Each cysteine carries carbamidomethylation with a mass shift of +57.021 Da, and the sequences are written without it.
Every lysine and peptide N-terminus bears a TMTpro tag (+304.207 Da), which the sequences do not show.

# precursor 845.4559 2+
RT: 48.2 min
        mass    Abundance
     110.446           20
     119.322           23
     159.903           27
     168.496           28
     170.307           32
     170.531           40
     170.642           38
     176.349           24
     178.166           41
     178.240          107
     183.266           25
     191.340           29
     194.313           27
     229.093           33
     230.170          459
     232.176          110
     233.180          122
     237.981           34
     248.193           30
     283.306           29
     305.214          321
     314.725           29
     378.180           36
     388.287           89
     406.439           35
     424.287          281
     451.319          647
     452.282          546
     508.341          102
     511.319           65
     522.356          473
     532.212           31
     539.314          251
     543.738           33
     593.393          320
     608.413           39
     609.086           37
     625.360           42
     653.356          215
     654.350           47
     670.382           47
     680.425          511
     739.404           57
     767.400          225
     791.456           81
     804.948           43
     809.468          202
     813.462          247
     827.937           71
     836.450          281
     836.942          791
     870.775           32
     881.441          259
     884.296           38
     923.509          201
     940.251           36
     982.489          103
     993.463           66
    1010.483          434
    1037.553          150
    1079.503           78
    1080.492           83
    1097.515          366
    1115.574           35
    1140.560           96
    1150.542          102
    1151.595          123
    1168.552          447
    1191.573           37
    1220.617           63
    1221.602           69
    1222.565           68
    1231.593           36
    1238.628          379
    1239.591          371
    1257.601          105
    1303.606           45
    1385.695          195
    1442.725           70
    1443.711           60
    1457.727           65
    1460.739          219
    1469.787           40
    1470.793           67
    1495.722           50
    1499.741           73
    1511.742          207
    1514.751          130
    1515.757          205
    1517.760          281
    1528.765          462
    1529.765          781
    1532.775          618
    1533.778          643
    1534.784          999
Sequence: FSNNNESAAK (99%)
Theoretical neutral mass: 1688.8979 Da
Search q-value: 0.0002
Protein: Dynein axonemal light chain 4 (DNAL4, O96015)
Protein positions: 46-55
Species: Homo sapiens
Measured neutral mass: 1688.897 Da
Annotated peaks: 229.093 (internal NN), 305.214 (whole tag), 424.287 (a1), 451.319 (y1), 452.282 (b1), 511.319 (a2), 522.356 (y2), 539.314 (b2), 593.393 (y3), 625.360 (a3), 653.356 (b3), 680.425 (y4), 739.404 (a4), 767.400 (b4), 791.456 (y5-H2O), 809.468 (y5), 836.450 (precursor-H2O 2+), 836.942 (precursor-NH3 2+), 881.441 (b5), 923.509 (y6), 982.489 (a6), 993.463 (b6-NH3), 1010.483 (b6), 1037.553 (y7), 1079.503 (b7-H2O), 1080.492 (b7-NH3), 1097.515 (b7), 1140.560 (a8), 1150.542 (b8-H2O), 1151.595 (y8), 1168.552 (b8), 1220.617 (y9-H2O), 1222.565 (b9-NH3), 1238.628 (y9), 1239.591 (b9)

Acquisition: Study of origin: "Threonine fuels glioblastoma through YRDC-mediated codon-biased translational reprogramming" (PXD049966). Organism(s): Homo sapiens. The study asks how threonine and the tRNA t6A-modifying enzyme YRDC support elevated translation in glioblastoma stem cells. Proteomes of patient-derived glioblastoma stem cells grown in control or threonine-altered medium were compared using multiplexed TMTpro labelling. Sample conditions: strain: GSC456; material: glioblastoma stem cells; health: glioblastoma; fraction: 04. Digestion of the proteins employed trypsin. Fragmentation by HCD; spectra measured on Orbitrap Fusion Lumos.